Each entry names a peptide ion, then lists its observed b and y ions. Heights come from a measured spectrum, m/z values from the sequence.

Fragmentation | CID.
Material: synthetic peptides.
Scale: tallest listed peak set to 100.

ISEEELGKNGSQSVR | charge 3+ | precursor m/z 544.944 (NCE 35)
1) 175.119;1% y1
2) 181.113;1% y3 2+
3) 201.123;8% b2
4) 245.143;2% y4 2+
5) 274.187;1% y2
6) 288.659;1% y5 2+
7) 317.169;1% y6 2+
8) 330.166;1% b3
9) 361.219;8% y3
10) 374.191;4% y7 2+
11) 438.238;5% y8 2+
12) 443.729;4% b8 2+
13) 459.209;6% b4
14) 466.749;34% y9 2+
15) 489.278;12% y4
16) 500.751;5% b9 2+
17) 523.291;20% y10 2+
18) 529.262;5% b10 2+
19) 572.778;4% b11 2+
20) 576.310;4% y5
21) 587.812;25% y11 2+
22) 588.251;25% b5
23) 633.331;6% y6
24) 636.807;5% b12 2+
25) 652.334;28% y12 2+
26) 680.323;3% b13 2+
27) 701.335;11% b6
28) 716.855;56% y13 2+
29) 747.374;8% y7
30) 758.357;3% b7
31) 760.371;100% y14 2+
32) 875.469;1% y8
33) 886.452;3% b8
34) 932.491;1% y9
35) 1000.495;1% b9
36) 1045.575;1% y10
37) 1057.516;1% b10
38) 1144.548;1% b11

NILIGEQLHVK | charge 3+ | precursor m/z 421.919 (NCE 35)
1) 147.113;1% y1
2) 192.124;1% y3 2+
3) 228.134;10% b2
4) 246.181;1% y2
5) 341.218;7% b3
6) 377.216;1% y6 2+
7) 383.240;1% y3
8) 405.727;7% y7 2+
9) 454.302;5% b4
10) 462.269;13% y8 2+
11) 496.324;1% y4
12) 511.324;15% b5
13) 518.811;100% y9 2+
14) 559.322;2% b10 2+
15) 575.353;4% y10 2+
16) 624.383;1% y5
17) 640.366;1% b6
18) 753.425;1% y6
19) 768.425;1% b7
20) 810.447;1% y7

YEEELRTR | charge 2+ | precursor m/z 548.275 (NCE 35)
1) 175.119;6% y1
2) 273.180;26% y4 2+
3) 276.167;13% y2
4) 293.113;23% b2
5) 337.701;29% y5 2+
6) 402.222;100% y6 2+
7) 410.695;1% b6 2+
8) 422.156;7% b3
9) 432.268;4% y3
10) 461.219;1% b7 2+
11) 466.743;11% y7 2+
12) 545.352;1% y4
13) 551.198;1% b4
14) 664.282;1% b5
15) 674.394;5% y5
16) 803.437;10% y6
17) 820.384;11% b6
18) 921.431;10% b7
19) 932.480;2% y7

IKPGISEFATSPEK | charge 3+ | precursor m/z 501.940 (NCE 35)
1) 147.113;1% y1
2) 170.123;1% b3 2+
3) 187.108;1% y3 2+
4) 230.624;1% y4 2+
5) 242.186;13% b2
6) 255.176;1% b5 2+
7) 276.155;1% y2
8) 281.148;1% y5 2+
9) 298.692;1% b6 2+
10) 316.666;1% y6 2+
11) 339.239;1% b3
12) 363.213;3% b7 2+
13) 373.208;4% y3
14) 390.200;10% y7 2+
15) 396.261;2% b4
16) 436.747;8% b8 2+
17) 454.722;1% y8 2+
18) 460.240;9% y4
19) 472.266;3% b9 2+
20) 509.345;1% b5
21) 522.790;1% b10 2+
22) 554.780;1% y10 2+
23) 561.288;22% y5
24) 566.306;1% b11 2+
25) 596.377;2% b6
26) 632.325;100% y6
27) 679.354;3% b13 2+
28) 695.864;4% y13 2+
29) 725.419;8% b7
30) 779.393;8% y7
31) 872.488;2% b8
32) 908.436;1% y8
33) 943.525;1% b9
34) 995.468;1% y9
35) 1044.572;1% b10
36) 1108.552;1% y10
37) 1131.604;1% b11
38) 1165.573;1% y11